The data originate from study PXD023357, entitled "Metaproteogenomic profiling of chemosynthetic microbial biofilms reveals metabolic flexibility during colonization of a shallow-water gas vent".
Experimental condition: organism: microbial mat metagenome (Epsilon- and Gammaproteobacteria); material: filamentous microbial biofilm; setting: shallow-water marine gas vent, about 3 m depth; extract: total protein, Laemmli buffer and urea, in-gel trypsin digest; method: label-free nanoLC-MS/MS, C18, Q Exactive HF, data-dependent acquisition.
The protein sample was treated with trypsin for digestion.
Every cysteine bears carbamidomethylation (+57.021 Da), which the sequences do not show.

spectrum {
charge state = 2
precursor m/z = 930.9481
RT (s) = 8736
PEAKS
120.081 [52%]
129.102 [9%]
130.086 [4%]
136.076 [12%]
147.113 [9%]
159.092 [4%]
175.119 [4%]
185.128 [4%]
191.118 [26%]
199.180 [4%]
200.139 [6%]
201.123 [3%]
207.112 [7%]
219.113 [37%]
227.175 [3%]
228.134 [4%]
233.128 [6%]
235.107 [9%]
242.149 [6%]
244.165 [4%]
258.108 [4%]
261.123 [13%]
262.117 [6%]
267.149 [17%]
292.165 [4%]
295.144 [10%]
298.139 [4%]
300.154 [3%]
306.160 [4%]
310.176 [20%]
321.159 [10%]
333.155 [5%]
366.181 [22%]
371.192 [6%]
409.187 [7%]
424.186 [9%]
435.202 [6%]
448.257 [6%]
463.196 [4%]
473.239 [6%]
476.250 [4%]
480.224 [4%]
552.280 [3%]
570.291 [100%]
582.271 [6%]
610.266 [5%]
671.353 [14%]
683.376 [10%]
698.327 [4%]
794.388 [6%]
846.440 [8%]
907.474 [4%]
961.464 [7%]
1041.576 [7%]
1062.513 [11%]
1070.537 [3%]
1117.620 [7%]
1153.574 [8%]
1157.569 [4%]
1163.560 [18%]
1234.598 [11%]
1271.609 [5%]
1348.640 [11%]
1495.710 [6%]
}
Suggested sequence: AFFFNATTDYLPYYK
Conf.: firm, 99%
Modified residues: none
Elemental formula: C93H121N17O24
Calculated mass: 1859.8770 Da
Precursor error: +2.5 ppm
Share of listed intensity explained: 73%
Bond coverage: 13 of 14
Observed mass: 1859.882 Da
Order not fixed by the main ion series: A1-F2
Assignments: 120.081 is F immonium, 129.102 is y1-H2O, 130.086 is y1-NH3, 136.076 is Y immonium, 147.113 is y1, 191.118 is a2, 219.113 is b2, 233.128 is internal PY-CO, 261.123 is internal PY, 262.117 is internal FN, 267.149 is internal FF-CO, 292.165 is y2-H2O, 295.144 is internal FF, 310.176 is y2, 333.155 is internal FNA, 366.181 is b3, 409.187 is internal FFN, 424.186 is internal PYY, 473.239 is y3, 480.224 is internal FFNA, 552.280 is y4-H2O, 570.291 is y4, 610.266 is b5-NH3, 683.376 is y5, 698.327 is b6, 846.440 is y6, 961.464 is y7, 1062.513 is y8, 1163.560 is y9, 1234.598 is y10, 1348.640 is y11, 1495.710 is y12